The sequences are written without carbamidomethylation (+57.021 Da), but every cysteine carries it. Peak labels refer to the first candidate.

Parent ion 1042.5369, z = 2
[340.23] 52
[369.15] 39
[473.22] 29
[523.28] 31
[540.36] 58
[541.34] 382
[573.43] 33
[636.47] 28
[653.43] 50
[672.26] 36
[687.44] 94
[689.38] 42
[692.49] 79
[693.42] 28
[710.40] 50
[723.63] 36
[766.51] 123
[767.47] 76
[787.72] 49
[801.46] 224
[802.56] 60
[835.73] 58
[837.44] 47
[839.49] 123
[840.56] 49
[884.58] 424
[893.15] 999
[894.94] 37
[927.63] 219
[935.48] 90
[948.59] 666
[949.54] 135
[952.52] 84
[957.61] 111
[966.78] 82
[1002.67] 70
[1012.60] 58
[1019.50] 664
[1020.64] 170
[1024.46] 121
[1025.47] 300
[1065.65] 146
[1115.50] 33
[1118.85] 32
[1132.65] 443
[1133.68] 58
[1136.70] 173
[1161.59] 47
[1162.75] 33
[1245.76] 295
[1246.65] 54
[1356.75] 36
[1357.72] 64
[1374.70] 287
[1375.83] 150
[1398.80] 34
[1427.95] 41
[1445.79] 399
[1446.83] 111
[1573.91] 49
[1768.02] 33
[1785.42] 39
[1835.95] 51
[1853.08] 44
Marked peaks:
y(6) 687.44
y(7) +N 801.46
y(8) +F 948.59
y(9) +A 1019.50
y(10) +I 1132.65
y(11) +I 1245.76
y(12) +E 1374.70
y(13) +A 1445.79
y(13)^2 723.63
y(14) +K 1573.91
y(14)^2 787.72
y(16)^2 +PN 893.15
y(17)^2 +E 957.61
b(7) 710.40
b(8) +E 839.49
b(9) +I 952.52
b(10) +I 1065.65
b(11) +A 1136.70
b(17) 1853.08
y(12)-H2O 1356.75
y(12)-NH3 1357.72
y(16)-NH3 1768.02
b(7)-H2O 692.49
b(9)-NH3 935.48
b(17)-NH3 1835.95
y(7) iso1 802.56
b(8) iso1 840.56
y(8) iso1 949.54
y(9) iso1 1020.64
y(10) iso1 1133.68
y(11) iso1 1246.65
y(12) iso1 1375.83
y(13) iso1 1446.83
Matches:
- GIEPNKAEIIAFNGNFHGR: 0.99
Modifications: none | Precursor mass error: -0.3 ppm | Backbone bonds with an ion: 12 of 18 | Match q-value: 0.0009 | Taxon: Staphylococcus aureus

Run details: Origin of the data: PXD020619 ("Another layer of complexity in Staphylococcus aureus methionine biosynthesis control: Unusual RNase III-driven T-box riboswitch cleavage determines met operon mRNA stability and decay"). Species sampled: Staphylococcus aureus subsp. aureus str. Newman. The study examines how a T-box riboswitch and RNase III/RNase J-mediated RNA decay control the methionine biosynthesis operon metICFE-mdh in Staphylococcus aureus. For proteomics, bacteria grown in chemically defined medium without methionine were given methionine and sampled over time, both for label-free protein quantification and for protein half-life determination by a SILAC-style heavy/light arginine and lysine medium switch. Digest: trypsin. MS2 resolution: low (0.5 m/z tolerance).